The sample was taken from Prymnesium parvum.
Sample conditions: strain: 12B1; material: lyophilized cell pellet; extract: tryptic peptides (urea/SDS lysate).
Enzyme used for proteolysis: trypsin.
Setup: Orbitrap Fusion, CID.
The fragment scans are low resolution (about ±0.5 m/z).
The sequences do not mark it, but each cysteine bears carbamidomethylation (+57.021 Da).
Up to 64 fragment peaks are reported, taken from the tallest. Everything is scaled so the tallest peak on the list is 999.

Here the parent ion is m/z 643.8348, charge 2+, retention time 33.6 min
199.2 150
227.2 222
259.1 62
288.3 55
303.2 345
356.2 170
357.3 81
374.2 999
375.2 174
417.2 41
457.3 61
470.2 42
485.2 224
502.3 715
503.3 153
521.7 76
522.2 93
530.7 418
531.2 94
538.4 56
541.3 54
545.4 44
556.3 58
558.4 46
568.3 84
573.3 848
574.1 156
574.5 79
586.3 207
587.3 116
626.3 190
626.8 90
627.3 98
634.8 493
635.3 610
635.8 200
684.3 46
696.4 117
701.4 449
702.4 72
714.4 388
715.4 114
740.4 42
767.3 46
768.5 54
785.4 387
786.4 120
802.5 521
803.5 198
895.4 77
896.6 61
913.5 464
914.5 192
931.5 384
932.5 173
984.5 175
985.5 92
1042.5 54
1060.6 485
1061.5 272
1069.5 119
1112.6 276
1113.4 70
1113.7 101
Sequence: LLEETQAQAQR
Conf.: 0.99
Runners-up: none in contention
Mods: none | Theoretical neutral mass: 1285.6626 Da | Mass error: -5.9 ppm | Share of listed intensity explained: 80% | Bonds covered: 9 of 10 | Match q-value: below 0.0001 | Protein match: Band 7 domain-containing protein (AB1Y20_005314, A0AB34J5H4) | Residues: 292-302
Fragment annotation:
199.2 150 a2
227.2 222 b2
259.1 62 ?
288.3 55 ?
303.2 345 y2
356.2 170 b3
357.3 81 ?
374.2 999 y3
375.2 174 y3 iso1
417.2 41 ?
457.3 61 a4
470.2 42 ?
485.2 224 b4
502.3 715 y4
503.3 153 y4 iso1
521.7 76 ?
522.2 93 ?
530.7 418 y9²⁺
531.2 94 ?
538.4 56 ?
541.3 54 ?
545.4 44 ?
556.3 58 y5-NH3
558.4 46 a5
568.3 84 b5-H2O
573.3 848 y5
574.1 156 y5 iso1
574.5 79 ?
586.3 207 b5
587.3 116 ?
626.3 190 ?
626.8 90 ?
627.3 98 ?
634.8 493 p-H2O²⁺
635.3 610 ?
635.8 200 ?
684.3 46 y6-NH3
696.4 117 b6-H2O
701.4 449 y6
702.4 72 y6 iso1
714.4 388 b6
715.4 114 b6 iso1
740.4 42 ?
767.3 46 b7-H2O
768.5 54 b7-NH3
785.4 387 b7
786.4 120 b7 iso1
802.5 521 y7
803.5 198 y7 iso1
895.4 77 b8-H2O
896.6 61 ?
913.5 464 b8
914.5 192 ?
931.5 384 y8
932.5 173 y8 iso1
984.5 175 b9
985.5 92 b9 iso1
1042.5 54 y9-H2O
1060.6 485 y9
1061.5 272 y9 iso1
1069.5 119 ?
1112.6 276 b10
1113.4 70 ?
1113.7 101 ?